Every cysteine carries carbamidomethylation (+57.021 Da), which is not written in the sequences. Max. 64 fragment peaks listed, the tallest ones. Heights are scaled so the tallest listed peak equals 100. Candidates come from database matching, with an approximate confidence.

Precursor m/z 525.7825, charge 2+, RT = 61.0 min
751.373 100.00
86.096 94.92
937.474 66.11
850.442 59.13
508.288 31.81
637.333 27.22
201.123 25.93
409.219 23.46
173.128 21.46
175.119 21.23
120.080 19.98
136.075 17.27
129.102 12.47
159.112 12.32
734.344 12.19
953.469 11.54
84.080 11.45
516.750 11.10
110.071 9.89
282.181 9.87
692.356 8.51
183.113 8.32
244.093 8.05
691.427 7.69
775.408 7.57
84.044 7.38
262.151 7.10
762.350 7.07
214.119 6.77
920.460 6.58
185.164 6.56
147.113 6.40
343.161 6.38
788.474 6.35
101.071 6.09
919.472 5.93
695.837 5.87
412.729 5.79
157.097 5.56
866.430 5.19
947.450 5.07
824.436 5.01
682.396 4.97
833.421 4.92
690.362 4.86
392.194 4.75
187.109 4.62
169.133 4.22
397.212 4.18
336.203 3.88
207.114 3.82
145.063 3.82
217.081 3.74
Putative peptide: LSVNEVFSR
Match probability: 99%
Precursor mass error: -0.1 ppm
Explained intensity: 75%
Bond coverage: 8 of 8
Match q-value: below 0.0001
Assignments:
84.044 → imm(E-H2O)
86.096 → imm(L/I)
120.080 → imm(F)
159.112 → int. SV-CO
173.128 → a2
175.119 → y1
183.113 → b2-H2O
187.109 → int. SV
201.123 → b2
214.119 → int. VN
244.093 → int. NE
262.151 → y2
282.181 → b3-H2O
343.161 → int. VNE
392.194 → y3-NH3
397.212 → b4-NH3
409.219 → y3
508.288 → y4
637.333 → y5
734.344 → y6-NH3
751.373 → y6
833.421 → y7-NH3
850.442 → y7
919.472 → y8-H2O
937.474 → y8

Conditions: The sample was obtained from Toxoplasma gondii ME49. The digest was prepared with trypsin. Mass spectrometer: Orbitrap Eclipse.